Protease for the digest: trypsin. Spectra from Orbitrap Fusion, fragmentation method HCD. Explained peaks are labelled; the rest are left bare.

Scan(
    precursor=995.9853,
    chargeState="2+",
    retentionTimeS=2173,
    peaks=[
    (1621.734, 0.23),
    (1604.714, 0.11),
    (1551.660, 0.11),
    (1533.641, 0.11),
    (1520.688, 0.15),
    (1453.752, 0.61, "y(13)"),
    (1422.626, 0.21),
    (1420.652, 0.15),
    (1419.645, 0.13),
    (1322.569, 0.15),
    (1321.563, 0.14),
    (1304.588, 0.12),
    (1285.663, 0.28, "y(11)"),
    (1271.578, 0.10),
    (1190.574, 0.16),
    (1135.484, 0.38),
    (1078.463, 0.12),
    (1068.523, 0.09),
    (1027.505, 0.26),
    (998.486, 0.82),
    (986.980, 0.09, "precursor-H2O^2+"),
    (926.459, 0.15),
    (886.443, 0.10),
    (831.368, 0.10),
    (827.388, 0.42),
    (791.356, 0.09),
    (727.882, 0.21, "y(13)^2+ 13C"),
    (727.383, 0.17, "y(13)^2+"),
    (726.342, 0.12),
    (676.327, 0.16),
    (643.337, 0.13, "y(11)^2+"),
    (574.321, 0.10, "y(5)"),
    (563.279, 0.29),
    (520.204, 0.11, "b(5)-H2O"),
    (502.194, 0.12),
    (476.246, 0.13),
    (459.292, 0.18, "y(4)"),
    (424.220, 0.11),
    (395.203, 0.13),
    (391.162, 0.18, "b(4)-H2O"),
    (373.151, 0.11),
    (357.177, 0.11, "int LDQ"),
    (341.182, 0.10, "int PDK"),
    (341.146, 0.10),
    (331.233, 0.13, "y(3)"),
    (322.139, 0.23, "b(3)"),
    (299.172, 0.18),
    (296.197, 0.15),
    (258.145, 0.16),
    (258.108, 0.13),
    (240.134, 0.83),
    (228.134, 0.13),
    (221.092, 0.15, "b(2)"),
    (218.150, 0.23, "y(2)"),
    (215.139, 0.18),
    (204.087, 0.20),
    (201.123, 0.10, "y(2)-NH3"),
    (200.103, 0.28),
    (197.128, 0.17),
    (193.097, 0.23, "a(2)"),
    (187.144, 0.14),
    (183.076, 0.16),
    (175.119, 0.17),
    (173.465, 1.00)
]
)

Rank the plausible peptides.
GYTSEPAPDKEELDQLAK (confidence 99%)

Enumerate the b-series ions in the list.
b2 and b3.

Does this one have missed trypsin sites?
Total missed: 1 (after K10).

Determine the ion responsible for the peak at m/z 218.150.
It is y(2) at m/z 218.150: the last 2 residues (AK), charge 1+.